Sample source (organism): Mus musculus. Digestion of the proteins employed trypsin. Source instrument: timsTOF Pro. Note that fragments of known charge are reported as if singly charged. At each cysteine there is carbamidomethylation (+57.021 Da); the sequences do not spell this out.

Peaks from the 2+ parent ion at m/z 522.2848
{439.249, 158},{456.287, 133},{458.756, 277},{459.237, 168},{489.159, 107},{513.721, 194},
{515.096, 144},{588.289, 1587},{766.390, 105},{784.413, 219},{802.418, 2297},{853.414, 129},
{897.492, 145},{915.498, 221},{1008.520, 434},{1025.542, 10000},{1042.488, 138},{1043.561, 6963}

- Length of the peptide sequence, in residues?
  Peptide length = 7 residues.

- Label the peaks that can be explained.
    1043.56 precursor
  802.42 y5
  588.29 y4
  915.50 y6
  784.41 y5-H2O
  439.25 b3-NH3
  897.49 y6-H2O
  456.29 b3

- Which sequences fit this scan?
  QIK(+86.04)EFHR
Confidence: 90%

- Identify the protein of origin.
  Splicing factor 3A subunit 3 (Sf3a3, Q9D554), residues 90 to 96.

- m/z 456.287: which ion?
  It is b3 at m/z 456.287: the first 3 residues (QIK), charge 1+.

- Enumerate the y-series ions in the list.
  y4, y5 and y6.

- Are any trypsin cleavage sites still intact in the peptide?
  Missed sites: 0.